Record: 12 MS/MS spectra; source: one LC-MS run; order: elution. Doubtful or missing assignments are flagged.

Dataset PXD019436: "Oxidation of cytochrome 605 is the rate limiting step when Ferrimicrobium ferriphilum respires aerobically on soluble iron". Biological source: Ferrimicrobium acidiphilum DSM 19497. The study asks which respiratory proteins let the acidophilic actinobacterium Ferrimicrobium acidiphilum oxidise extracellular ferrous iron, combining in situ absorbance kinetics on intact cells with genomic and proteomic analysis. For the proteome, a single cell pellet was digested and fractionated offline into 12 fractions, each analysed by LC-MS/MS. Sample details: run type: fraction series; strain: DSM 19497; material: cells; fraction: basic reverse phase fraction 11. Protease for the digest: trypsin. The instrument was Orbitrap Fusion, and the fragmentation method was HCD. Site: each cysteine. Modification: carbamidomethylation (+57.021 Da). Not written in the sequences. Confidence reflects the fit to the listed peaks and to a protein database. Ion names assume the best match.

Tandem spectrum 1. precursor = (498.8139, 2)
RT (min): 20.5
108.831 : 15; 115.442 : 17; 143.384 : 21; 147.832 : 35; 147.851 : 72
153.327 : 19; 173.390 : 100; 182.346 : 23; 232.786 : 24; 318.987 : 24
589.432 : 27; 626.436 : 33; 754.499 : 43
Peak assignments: 626.436 y5 | 754.499 y6
ID: IEQLLRPK (prob. 90%)
Modifications: none; Chemical formula: C45H81N13O12; Monoisotopic mass: 995.6128 Da; Share of listed intensity explained: 17%; Organism: Ferrimicrobium acidiphilum; Order not fixed by the main ion series: I1-E2, L4-K8

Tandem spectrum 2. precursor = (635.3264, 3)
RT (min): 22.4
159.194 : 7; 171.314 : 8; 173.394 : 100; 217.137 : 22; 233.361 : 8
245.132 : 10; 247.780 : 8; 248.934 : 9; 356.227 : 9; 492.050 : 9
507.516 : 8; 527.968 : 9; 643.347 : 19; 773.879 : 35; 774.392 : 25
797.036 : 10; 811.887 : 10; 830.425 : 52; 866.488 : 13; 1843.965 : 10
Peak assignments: 217.137 a2 | 245.132 b2 | 643.347 y12^2+ | 773.879 y14^2+ | 830.425 y15^2+ | 866.488 y8
ID: MIINM[Oxidation]GPQHPSTHGVLR (prob. 90%)
Modifications: oxidation on M5; Chemical formula: C81H134N26O23S2; Monoisotopic mass: 1902.9557 Da; Share of listed intensity explained: 40%; Organism: Ferrimicrobium acidiphilum; Order not fixed by the main ion series: M1-I2, N4-M5, G6-H9, P10-R17

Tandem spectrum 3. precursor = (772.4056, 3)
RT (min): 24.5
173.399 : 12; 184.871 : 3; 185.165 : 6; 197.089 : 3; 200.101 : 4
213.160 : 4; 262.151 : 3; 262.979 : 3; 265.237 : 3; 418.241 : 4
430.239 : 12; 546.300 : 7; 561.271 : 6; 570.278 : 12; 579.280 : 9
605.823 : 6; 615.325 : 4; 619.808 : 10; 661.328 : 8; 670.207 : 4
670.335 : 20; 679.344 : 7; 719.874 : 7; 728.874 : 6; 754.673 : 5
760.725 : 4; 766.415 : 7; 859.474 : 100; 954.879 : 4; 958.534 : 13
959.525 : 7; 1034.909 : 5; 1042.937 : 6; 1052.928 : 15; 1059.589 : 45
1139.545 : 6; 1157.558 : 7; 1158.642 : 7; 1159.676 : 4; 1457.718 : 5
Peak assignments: 200.101 b2 | 430.239 y8^2+ | 570.278 b14-18^2+ | 579.280 b14^2+ | 619.808 b15-18^2+ | 670.335 b16-18^2+ | 679.344 b16^2+ | 719.874 b17-18^2+ | 728.874 b17^2+ | 859.474 y8 | 958.534 y9 | 1059.589 y10 | 1139.545 b14-18 | 1157.558 b14 | 1158.642 y11
ID: AQGGKPSAASGSGTVTVPMQGTVVK (prob. 60%)

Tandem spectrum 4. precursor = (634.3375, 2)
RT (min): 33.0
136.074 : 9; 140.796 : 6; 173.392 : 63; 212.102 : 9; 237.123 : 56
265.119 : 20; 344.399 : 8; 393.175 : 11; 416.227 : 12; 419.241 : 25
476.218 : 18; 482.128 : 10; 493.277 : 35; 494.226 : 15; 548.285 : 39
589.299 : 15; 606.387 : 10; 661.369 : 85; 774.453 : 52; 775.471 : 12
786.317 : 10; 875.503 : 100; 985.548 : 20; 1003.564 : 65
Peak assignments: 136.074 imm. Y | 237.123 a2 | 265.119 b2 | 393.175 b3 | 419.241 y3 | 476.218 b4-18 | 493.277 y8-18^2+ | 494.226 b4 | 548.285 y4 | 589.299 b5-18 | 661.369 y5 | 774.453 y6 | 875.503 y7 | 985.548 y8-18 | 1003.564 y8
ID: TYQTIIEPFR (prob. 99%)
Modifications: none; Chemical formula: C59H90N14O17; Monoisotopic mass: 1266.6608 Da; Share of listed intensity explained: 80%; Organism: Ferrimicrobium acidiphilum; Order not fixed by the main ion series: T1-Y2, P8-R10

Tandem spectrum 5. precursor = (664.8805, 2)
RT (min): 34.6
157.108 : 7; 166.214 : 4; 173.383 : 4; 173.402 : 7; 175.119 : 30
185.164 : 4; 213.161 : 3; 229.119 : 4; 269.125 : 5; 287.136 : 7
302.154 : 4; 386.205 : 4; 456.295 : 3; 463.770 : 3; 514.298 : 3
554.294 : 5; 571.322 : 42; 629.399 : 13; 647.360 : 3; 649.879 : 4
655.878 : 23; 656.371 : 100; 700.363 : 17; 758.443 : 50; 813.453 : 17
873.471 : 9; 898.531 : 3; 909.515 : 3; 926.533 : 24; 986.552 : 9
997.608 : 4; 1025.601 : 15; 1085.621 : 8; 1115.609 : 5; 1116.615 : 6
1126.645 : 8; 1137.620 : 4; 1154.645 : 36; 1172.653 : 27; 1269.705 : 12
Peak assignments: 157.108 y1-18 | 175.119 y1 | 185.164 int. VL-28 | 213.161 int. VL | 229.119 int. LD | 287.136 y2-17 | 386.205 y3-17 | 456.295 b4 | 463.770 b8^2+ | 554.294 b5-17 | 571.322 b5 | 629.399 y5 | 655.878 precursor-18^2+ | 656.371 precursor-17^2+ | 700.363 b6 | 758.443 y6 | 813.453 b7 | 873.471 y7 | 926.533 b8 | 986.552 y8 | 997.608 a9 | 1025.601 b9 | 1085.621 y9 | 1126.645 a10 | 1137.620 b10-17 | 1154.645 b10 | 1172.653 y10
ID: RSVLDELLVER (prob. 99%)
Modifications: none; Chemical formula: C57H101N17O19; Monoisotopic mass: 1327.7460 Da; Share of listed intensity explained: 89%; Organism: Ferrimicrobium acidiphilum; Order not fixed by the main ion series: none

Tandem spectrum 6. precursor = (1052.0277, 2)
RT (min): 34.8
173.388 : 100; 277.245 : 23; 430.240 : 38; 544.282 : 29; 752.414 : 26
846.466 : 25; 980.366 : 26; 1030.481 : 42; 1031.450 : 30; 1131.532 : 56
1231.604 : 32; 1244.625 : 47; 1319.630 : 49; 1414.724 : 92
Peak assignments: 430.240 y4 | 544.282 y5 | 1030.481 y10 | 1131.532 y11 | 1244.625 y12 | 1414.724 y14
ID: AFGAENVGLLTGDNSINPSAR (prob. 90%)
Modifications: none; Chemical formula: C89H143N27O32; Monoisotopic mass: 2102.0392 Da; Share of listed intensity explained: 49%; Organism: Ferrimicrobium acidiphilum; Order not fixed by the main ion series: A1-V7, G8-L9, G12-I16, P18-R21

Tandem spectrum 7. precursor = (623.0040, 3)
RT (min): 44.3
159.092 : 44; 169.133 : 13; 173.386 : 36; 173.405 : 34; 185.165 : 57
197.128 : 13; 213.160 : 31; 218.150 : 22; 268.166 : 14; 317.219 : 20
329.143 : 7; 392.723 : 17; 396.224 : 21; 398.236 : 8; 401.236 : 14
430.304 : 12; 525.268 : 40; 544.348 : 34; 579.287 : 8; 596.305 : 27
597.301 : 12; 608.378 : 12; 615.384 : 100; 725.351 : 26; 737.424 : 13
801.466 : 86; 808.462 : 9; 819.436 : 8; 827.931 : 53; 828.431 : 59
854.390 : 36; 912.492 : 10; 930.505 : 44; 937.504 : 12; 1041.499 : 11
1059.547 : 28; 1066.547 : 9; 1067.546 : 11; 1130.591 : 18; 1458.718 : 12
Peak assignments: 159.092 imm. W | 169.133 int. PV-28 | 185.165 a2 | 197.128 int. PV | 213.160 b2 | 218.150 y2 | 268.166 int. PVA | 317.219 y3 | 392.723 y7-17^2+ | 396.224 int. PVAQ | 401.236 y7^2+ | 430.304 y4 | 525.268 int. PVAQE | 544.348 y5 | 596.305 int. PVAQEA | 608.378 b6 | 615.384 y6 | 737.424 b7 | 801.466 y7 | 808.462 b8 | 827.931 y15^2+ | 828.431 y15^2+ isotope | 912.492 y8-18 | 930.505 y8 | 937.504 b9 | 1059.547 y9 | 1066.547 b10 | 1067.546 b10 isotope | 1130.591 y10 | 1458.718 y13
ID: VLPVAQEAEEWANIVAK (prob. 99%)
Modifications: none; Chemical formula: C85H135N21O26; Monoisotopic mass: 1865.9887 Da; Share of listed intensity explained: 82%; Organism: Ferrimicrobium acidiphilum; Order not fixed by the main ion series: V1-L2, P3-V4, A5-Q6, A16-K17

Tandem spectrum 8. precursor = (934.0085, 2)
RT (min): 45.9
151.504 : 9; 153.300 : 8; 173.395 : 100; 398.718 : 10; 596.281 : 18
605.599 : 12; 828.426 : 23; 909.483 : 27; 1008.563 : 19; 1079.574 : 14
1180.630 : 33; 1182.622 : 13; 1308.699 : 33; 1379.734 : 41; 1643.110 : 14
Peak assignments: 596.281 y6 | 909.483 y9 | 1008.563 y10 | 1079.574 y11 | 1180.630 y12 | 1308.699 y13 | 1379.734 y14
ID: VGFALAQTAVSLLGGSYGR (prob. 90%)
Modifications: none; Chemical formula: C84H135N23O25; Monoisotopic mass: 1865.9999 Da; Share of listed intensity explained: 49%; Organism: Ferrimicrobium acidiphilum; Order not fixed by the main ion series: V1-L5, S11-L13, G14-R19

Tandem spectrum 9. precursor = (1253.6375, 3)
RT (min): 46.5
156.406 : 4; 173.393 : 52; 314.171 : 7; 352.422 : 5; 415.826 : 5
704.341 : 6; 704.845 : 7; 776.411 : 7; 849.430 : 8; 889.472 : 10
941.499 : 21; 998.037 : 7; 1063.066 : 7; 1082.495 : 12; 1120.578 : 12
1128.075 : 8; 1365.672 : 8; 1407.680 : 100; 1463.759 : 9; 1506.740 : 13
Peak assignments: 314.171 int. ELA | 704.341 y13^2+ | 704.845 y13^2+ isotope | 776.411 b14-17^2+ | 849.430 b15^2+ | 889.472 b8 | 941.499 b17^2+ | 998.037 b18^2+ | 1082.495 y10 | 1407.680 y13 | 1506.740 y14
ID: SSM[Oxidation]VLELLPKPEVEELALEEVPDISYSDIGGLDR (prob. 60%)

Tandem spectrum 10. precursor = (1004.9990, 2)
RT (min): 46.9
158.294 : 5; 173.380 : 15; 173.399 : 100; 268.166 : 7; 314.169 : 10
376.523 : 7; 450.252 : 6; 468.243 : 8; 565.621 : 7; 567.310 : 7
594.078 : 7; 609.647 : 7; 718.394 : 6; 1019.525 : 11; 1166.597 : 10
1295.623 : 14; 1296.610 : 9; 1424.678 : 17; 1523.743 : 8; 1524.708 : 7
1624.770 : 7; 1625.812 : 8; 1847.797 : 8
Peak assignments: 314.169 b3 | 468.243 b5-18 | 567.310 b6-18 | 718.394 y7 | 1019.525 y10 | 1166.597 y11 | 1295.623 y12 | 1424.678 y13 | 1523.743 y14 | 1624.770 y15
ID: EAIATVEEFSDVAQAMLGK (prob. 90%)
Modifications: none; Chemical formula: C87H141N21O31S; Monoisotopic mass: 2007.9823 Da; Share of listed intensity explained: 34%; Organism: Ferrimicrobium acidiphilum; Order not fixed by the main ion series: E1-I3, S10-V12, A13-K19

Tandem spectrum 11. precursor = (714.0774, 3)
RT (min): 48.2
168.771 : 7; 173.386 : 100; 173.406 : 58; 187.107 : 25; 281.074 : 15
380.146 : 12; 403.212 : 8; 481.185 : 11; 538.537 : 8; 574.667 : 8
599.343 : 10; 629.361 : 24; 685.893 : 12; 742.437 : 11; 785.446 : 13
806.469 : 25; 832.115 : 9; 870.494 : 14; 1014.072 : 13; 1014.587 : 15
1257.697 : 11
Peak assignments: 629.361 y11^2+ | 685.893 y12^2+ | 742.437 y13^2+ | 806.469 y14^2+ | 870.494 y15^2+ | 1014.072 y18^2+ | 1257.697 y11
ID: ISSIQQLLPLLEKVMQSGR (prob. 90%)
Modifications: none; Chemical formula: C94H166N26O28S; Monoisotopic mass: 2139.2086 Da; Share of listed intensity explained: 27%; Organism: Ferrimicrobium acidiphilum; Order not fixed by the main ion series: S2-I4, P9-R19

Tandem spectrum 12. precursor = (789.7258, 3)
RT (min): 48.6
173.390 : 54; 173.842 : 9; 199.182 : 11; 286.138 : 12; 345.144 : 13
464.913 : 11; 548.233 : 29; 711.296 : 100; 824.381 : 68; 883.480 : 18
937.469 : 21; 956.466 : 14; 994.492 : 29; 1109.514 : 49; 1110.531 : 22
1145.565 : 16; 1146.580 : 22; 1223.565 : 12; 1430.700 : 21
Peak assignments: 199.182 a2 | 548.233 y4 | 711.296 y5 | 824.381 y6 | 883.480 b8 | 937.469 y7 | 994.492 y8 | 1109.514 y9 | 1430.700 b13
ID: ILETPESLFDIDGLLYDEER (prob. 90%)
Modifications: none; Chemical formula: C106H163N23O38; Monoisotopic mass: 2366.1529 Da; Share of listed intensity explained: 65%; Organism: Ferrimicrobium acidiphilum; Order not fixed by the main ion series: I1-L8, F9-I11, D17-R20